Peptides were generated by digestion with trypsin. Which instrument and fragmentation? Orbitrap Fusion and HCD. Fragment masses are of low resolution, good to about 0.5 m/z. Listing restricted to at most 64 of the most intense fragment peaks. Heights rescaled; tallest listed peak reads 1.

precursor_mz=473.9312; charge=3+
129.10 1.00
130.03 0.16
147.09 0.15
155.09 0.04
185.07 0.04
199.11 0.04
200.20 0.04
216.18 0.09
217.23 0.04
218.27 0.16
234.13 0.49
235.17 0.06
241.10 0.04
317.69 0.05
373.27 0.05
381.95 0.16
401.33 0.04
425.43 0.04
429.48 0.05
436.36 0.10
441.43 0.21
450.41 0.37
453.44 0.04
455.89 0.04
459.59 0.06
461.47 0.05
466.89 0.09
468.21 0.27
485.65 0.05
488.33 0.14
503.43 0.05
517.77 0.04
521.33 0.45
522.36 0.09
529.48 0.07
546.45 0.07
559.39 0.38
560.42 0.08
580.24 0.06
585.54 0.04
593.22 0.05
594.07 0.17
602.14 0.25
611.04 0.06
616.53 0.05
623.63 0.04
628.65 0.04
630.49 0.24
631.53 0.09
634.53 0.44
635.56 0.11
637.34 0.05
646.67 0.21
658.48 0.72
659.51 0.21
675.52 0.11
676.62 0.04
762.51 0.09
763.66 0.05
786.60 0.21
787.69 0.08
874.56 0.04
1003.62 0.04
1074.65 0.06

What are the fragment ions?
147.09 y1 +K
234.13 y2 +S
521.33 y5 +ASE
634.53 y6 +I
317.69 y6^2
762.51 y7 +K
381.95 y7^2
466.89 y9^2 +AV
488.33 b4
559.39 b5 +A
658.48 b6 +V
786.60 b7 +K
529.48 b10^2 +IAS
594.07 b11^2 +E
637.34 b12^2 +S
129.10 y1-H2O
216.18 y2-H2O
503.43 y5-H2O
441.43 b8-H2O^2
450.41 y4 or b8^2
468.21 parent-H2O^3
522.36 y5+i
560.42 b5+i
635.56 y6+i
659.51 b6+i
763.66 y7+i
787.69 b7+i

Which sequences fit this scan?
#1 TRTEAVKIASESK (almost certain)